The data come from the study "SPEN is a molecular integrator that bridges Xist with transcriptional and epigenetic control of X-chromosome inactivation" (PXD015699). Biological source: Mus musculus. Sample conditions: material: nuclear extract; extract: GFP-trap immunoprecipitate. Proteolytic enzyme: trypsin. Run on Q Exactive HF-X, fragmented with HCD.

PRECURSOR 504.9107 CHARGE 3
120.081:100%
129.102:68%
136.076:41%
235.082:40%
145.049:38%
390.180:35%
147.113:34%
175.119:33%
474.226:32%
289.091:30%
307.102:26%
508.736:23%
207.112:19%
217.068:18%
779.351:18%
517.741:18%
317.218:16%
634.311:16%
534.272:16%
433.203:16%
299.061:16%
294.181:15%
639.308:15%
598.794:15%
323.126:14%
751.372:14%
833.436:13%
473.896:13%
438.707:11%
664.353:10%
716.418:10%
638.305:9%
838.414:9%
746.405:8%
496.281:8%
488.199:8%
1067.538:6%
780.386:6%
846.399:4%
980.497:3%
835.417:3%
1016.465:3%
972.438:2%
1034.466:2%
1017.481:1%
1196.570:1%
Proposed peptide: GSTAESFSGKEDLGK (0.99)
Modifications: none
Calculated mass: 1511.7104 Da
Bonds covered: 8 of 14
Protein match: MAX gene-associated protein (Mga, A2AWL7)
Organism: Mus musculus
Measured neutral mass: 1511.710 Da
Order not shown by the fragments: G1-T3, G9-D12, L13-G14
What each peak is: 120.08 (imm F); 129.10 (y1-H2O); 147.11 (y1); 317.22 (y3); 534.27 (y10 2+); 598.79 (y11 2+); 634.31 (y12 2+); 746.41 (y7); 833.44 (y8); 980.50 (y9); 1067.54 (y10); 1196.57 (y11)